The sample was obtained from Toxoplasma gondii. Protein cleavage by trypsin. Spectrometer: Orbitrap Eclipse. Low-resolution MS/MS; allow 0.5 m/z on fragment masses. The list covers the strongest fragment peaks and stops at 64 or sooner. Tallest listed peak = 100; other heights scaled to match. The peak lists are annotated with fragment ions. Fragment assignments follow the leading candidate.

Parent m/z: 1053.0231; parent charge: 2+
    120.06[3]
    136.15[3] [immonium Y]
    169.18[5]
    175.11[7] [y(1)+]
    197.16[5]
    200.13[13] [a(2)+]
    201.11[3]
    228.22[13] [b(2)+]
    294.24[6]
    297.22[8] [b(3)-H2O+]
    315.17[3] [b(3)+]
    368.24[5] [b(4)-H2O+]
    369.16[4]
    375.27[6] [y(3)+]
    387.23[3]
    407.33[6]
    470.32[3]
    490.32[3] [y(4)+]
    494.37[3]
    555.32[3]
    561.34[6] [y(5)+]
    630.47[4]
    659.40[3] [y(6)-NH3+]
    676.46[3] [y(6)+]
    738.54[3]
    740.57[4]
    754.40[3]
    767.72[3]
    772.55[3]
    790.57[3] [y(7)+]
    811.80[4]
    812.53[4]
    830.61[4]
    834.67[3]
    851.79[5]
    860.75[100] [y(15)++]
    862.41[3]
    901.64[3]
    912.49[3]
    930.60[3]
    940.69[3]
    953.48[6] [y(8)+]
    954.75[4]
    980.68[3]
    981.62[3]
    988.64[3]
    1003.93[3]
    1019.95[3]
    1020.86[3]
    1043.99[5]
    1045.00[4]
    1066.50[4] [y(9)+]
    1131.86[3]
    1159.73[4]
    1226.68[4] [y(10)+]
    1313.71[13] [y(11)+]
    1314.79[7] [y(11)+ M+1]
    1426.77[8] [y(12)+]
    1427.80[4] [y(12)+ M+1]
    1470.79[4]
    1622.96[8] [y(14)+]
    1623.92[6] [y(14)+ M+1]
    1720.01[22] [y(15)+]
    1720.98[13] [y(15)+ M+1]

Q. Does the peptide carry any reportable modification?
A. Affirmative: carbamidomethylation on C10.

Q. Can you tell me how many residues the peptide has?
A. The peptide has 19 residues.

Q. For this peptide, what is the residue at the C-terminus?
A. Arginine [R].

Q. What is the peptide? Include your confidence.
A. NISAPPVLSC[Carbamidomethyl]LYNDADSLR (99%)

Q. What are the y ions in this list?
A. y1, y3, y4, y5, y6, y7, y8, y9, y10, y11, y12, y14 and y15.

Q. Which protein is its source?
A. Uncharacterized protein (TGME49_276890, A0A125YIQ5), residues 42 to 60.